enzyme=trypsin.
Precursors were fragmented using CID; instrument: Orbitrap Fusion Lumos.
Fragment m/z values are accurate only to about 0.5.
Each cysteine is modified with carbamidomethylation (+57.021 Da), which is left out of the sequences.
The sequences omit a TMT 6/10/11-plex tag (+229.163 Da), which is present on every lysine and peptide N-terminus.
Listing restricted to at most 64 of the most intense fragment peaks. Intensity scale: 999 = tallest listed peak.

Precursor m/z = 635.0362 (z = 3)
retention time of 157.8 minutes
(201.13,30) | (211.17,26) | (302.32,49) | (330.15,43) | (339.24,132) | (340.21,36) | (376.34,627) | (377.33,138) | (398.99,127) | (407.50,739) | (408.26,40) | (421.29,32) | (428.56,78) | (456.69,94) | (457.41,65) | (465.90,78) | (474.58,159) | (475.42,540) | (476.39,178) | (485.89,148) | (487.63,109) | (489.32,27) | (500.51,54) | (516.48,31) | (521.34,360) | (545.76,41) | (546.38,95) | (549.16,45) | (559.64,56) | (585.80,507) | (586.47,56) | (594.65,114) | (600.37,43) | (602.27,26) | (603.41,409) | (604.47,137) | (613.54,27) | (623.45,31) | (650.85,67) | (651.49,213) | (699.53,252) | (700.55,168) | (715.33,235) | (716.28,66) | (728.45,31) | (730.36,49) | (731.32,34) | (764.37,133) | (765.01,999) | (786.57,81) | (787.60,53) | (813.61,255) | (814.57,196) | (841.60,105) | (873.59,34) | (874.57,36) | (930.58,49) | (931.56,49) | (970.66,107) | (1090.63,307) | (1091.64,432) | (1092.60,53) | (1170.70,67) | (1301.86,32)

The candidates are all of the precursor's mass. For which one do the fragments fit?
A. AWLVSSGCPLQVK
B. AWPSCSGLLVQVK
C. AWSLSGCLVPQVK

A, that is, AWLVSSGCPLQVK.

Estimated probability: 0.99
Interpreted peaks:
  302.32 y3(2+)
  376.34 y1
  377.33 y1+i
  407.50 y5(2+)
  465.90 b7(2+)
  475.42 y2
  476.39 y2+i
  487.63 y6(2+)
  545.76 b8(2+)
  559.64 y8(2+)
  586.47 y3-NH3
  594.65 b9(2+)
  600.37 b3
  603.41 y3
  604.47 y3+i
  650.85 b10(2+)
  699.53 b4
  715.33 b11(2+)
  764.37 b12(2+)
  786.57 b5
  787.60 b5+i
  813.61 y5
  873.59 b6
  930.58 b7
  1090.63 b8